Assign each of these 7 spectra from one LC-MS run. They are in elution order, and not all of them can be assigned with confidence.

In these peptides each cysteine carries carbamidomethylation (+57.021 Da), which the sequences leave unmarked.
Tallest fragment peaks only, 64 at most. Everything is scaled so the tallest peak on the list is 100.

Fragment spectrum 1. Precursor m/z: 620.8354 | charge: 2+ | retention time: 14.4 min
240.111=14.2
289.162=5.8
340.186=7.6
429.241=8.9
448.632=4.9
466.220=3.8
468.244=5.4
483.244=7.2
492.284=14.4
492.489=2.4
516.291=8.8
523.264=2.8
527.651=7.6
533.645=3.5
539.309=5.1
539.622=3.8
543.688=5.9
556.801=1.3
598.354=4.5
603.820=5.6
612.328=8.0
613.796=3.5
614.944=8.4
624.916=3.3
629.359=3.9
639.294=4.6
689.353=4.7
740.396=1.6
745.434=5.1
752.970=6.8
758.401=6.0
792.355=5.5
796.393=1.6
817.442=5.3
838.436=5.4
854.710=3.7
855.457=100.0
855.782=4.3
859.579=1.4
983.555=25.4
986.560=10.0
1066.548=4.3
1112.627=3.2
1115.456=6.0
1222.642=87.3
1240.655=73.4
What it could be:
  EQKPEIQVNR (prob. 0.90)
Peaks accounted for:
240.111=14.2 [none]
289.162=5.8 [y2]
340.186=7.6 [PEI internal]
429.241=8.9 [none]
448.632=4.9 [none]
466.220=3.8 [none]
468.244=5.4 [b8-NH3²⁺]
483.244=7.2 [none]
492.284=14.4 [y8²⁺]
492.489=2.4 [none]
516.291=8.8 [y4]
523.264=2.8 [none]
527.651=7.6 [none]
533.645=3.5 [none]
539.309=5.1 [none]
539.622=3.8 [none]
543.688=5.9 [none]
556.801=1.3 [none]
598.354=4.5 [none]
603.820=5.6 [none]
612.328=8.0 [parent-NH3²⁺]
613.796=3.5 [none]
614.944=8.4 [none]
624.916=3.3 [none]
629.359=3.9 [none]
639.294=4.6 [none]
689.353=4.7 [none]
740.396=1.6 [y6-H2O]
745.434=5.1 [none]
752.970=6.8 [none]
758.401=6.0 [y6]
792.355=5.5 [none]
796.393=1.6 [none]
817.442=5.3 [none]
838.436=5.4 [y7-NH3]
854.710=3.7 [none]
855.457=100.0 [y7]
855.782=4.3 [none]
859.579=1.4 [none]
983.555=25.4 [y8]
986.560=10.0 [none]
1066.548=4.3 [b9]
1112.627=3.2 [none]
1115.456=6.0 [none]
1222.642=87.3 [none]
1240.655=73.4 [parent]

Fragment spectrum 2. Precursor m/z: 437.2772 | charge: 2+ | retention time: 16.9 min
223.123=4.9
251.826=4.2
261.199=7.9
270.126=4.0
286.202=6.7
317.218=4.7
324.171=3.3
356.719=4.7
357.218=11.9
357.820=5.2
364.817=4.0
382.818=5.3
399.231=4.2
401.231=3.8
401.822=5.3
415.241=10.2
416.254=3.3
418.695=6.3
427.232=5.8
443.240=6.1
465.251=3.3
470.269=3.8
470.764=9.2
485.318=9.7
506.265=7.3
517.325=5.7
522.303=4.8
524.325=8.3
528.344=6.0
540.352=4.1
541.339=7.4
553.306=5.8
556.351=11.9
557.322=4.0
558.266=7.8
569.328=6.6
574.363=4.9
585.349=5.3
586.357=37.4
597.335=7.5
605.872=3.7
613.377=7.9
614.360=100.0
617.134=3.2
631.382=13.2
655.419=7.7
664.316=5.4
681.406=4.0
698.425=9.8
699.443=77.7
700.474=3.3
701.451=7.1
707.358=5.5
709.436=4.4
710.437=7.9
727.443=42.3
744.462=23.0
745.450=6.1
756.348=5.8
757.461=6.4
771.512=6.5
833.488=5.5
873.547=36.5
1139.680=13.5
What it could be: unknown

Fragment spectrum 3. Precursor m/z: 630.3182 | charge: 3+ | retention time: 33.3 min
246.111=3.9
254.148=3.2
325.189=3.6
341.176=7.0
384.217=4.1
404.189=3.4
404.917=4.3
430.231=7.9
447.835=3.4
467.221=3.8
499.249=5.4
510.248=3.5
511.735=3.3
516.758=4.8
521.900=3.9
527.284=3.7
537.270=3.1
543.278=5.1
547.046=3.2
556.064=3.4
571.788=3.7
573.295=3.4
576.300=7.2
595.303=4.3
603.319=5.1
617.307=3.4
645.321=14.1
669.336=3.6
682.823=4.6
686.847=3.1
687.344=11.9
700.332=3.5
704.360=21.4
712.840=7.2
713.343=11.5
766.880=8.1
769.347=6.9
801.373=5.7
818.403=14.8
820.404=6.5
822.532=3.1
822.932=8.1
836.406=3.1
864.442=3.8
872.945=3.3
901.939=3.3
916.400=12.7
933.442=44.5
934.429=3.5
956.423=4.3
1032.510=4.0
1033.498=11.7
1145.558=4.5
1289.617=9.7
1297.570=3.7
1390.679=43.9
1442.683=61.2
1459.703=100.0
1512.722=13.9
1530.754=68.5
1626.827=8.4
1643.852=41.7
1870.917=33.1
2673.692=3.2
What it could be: no peptide assigned

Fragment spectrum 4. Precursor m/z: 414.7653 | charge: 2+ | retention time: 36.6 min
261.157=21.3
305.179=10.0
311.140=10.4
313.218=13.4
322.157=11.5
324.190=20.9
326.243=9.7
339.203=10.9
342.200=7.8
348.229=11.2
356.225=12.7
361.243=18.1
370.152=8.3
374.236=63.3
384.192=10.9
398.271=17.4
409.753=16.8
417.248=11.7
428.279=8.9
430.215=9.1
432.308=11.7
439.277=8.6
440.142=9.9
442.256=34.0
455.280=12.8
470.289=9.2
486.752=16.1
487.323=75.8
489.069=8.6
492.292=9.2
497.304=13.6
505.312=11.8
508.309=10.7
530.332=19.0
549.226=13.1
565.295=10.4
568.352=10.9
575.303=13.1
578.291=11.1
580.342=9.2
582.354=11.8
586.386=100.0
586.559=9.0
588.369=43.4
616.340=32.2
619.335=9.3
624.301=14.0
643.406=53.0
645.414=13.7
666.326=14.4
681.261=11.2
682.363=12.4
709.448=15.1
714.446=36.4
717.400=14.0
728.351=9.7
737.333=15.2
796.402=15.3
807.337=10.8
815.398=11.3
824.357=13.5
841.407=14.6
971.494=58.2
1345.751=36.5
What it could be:
  ELVILNK (prob. 0.55)
Peaks accounted for:
261.157=21.3 [y2]
305.179=10.0 [none]
311.140=10.4 [none]
313.218=13.4 [none]
322.157=11.5 [none]
324.190=20.9 [b3-H2O]
326.243=9.7 [LVI internal]
339.203=10.9 [none]
342.200=7.8 [b3]
348.229=11.2 [none]
356.225=12.7 [y3-H2O]
361.243=18.1 [none]
370.152=8.3 [none]
374.236=63.3 [y3]
384.192=10.9 [none]
398.271=17.4 [none]
409.753=16.8 [none]
417.248=11.7 [none]
428.279=8.9 [none]
430.215=9.1 [none]
432.308=11.7 [none]
439.277=8.6 [none]
440.142=9.9 [none]
442.256=34.0 [none]
455.280=12.8 [b4]
470.289=9.2 [y4-NH3]
486.752=16.1 [none]
487.323=75.8 [y4]
489.069=8.6 [none]
492.292=9.2 [none]
497.304=13.6 [none]
505.312=11.8 [none]
508.309=10.7 [none]
530.332=19.0 [none]
549.226=13.1 [none]
565.295=10.4 [none]
568.352=10.9 [none]
575.303=13.1 [none]
578.291=11.1 [none]
580.342=9.2 [none]
582.354=11.8 [none]
586.386=100.0 [y5]
586.559=9.0 [none]
588.369=43.4 [none]
616.340=32.2 [none]
619.335=9.3 [none]
624.301=14.0 [none]
643.406=53.0 [none]
645.414=13.7 [none]
666.326=14.4 [none]
681.261=11.2 [none]
682.363=12.4 [none]
709.448=15.1 [none]
714.446=36.4 [none]
717.400=14.0 [none]
728.351=9.7 [none]
737.333=15.2 [none]
796.402=15.3 [none]
807.337=10.8 [none]
815.398=11.3 [none]
824.357=13.5 [none]
841.407=14.6 [none]
971.494=58.2 [none]
1345.751=36.5 [none]

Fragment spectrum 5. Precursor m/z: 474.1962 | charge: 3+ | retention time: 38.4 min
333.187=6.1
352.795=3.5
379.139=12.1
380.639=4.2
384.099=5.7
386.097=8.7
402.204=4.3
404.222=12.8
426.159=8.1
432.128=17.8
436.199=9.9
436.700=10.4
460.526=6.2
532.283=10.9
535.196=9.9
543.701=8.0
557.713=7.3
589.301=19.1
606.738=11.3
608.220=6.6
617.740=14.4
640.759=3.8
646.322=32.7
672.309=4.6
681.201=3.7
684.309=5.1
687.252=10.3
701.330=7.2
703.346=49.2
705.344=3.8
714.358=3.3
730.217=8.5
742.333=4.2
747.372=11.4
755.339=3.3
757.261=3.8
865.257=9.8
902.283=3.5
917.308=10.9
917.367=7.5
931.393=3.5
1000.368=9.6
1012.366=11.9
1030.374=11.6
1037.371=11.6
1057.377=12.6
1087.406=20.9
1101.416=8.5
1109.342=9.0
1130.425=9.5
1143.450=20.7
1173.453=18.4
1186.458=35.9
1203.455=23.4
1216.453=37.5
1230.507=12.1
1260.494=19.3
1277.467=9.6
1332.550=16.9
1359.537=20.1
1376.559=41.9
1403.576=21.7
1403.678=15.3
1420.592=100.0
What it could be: none found

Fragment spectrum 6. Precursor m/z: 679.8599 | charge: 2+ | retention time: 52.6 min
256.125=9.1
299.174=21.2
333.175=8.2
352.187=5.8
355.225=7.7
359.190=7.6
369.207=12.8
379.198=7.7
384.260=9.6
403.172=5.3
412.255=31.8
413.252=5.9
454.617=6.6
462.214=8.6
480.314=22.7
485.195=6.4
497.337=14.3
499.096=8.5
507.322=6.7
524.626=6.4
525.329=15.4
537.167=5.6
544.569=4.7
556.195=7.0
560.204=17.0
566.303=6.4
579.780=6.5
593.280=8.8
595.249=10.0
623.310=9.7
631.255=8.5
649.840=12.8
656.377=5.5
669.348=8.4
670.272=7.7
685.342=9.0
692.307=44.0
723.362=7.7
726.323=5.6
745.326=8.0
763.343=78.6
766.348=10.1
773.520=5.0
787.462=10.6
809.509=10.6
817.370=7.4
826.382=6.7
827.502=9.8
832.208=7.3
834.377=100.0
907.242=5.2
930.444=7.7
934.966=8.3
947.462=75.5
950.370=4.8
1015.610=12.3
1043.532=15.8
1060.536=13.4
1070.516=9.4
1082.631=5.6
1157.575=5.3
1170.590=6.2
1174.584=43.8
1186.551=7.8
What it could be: unidentified

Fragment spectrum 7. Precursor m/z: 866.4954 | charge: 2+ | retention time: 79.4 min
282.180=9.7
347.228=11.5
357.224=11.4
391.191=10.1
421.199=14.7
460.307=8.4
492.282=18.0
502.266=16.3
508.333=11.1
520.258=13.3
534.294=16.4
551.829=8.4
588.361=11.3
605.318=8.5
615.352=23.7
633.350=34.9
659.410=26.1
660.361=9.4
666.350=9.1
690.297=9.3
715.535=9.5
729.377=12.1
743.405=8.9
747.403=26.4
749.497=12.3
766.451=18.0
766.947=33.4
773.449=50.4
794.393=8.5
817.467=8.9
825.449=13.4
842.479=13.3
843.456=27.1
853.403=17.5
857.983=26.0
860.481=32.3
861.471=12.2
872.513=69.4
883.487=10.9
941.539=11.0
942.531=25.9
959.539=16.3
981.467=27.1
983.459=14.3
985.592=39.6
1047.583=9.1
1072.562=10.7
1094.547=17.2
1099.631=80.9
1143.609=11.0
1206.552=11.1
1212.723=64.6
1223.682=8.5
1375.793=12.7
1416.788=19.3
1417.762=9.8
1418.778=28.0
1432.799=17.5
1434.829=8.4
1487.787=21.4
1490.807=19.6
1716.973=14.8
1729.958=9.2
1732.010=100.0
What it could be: unknown

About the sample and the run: The peptides come from proteins digested with trypsin. Measurements were performed with timsTOF Pro as the instrument.